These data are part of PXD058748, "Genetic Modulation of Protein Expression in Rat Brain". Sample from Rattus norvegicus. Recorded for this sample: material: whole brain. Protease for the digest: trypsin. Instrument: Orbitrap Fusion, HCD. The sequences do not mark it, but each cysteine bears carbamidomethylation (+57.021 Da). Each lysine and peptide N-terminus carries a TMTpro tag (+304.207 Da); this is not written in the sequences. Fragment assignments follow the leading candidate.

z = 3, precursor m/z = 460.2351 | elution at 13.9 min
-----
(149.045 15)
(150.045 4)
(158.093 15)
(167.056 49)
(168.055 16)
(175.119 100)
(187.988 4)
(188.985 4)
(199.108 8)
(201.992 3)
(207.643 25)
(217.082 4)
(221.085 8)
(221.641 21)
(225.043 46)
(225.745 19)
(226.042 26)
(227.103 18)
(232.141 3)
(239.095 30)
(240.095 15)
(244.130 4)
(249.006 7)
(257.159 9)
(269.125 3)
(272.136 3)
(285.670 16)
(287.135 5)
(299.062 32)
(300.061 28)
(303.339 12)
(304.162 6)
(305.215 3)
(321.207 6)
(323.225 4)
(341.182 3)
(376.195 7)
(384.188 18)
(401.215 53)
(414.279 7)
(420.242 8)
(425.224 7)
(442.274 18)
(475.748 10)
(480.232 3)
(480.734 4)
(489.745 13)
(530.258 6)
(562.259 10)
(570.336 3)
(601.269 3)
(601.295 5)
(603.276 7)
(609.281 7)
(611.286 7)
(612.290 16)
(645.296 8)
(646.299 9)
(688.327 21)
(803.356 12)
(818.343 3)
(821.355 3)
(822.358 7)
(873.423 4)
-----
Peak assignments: y(1) 175.119, y(2) 304.162, y(3) 401.215, y(4) 530.258, y(5) 601.295, y(6) 688.327, y(7) 803.356, y(8)++ 480.232, b(1) 420.242, b(5)++ 425.224, b(6)++ 489.745, y(1)-NH3 158.093, y(2)-NH3 287.135, y(3)-NH3 384.188, intact tag 305.215, y(8)++ isotope 480.734
Peptide call: DRDSAEPER (secure, 99%)
Modified residues: only the fixed ones
Molecular formula: C49[13C]7H92N16[15N]2O22
Precursor mass error: +1.9 ppm
Backbone bonds with an ion: 8 of 8
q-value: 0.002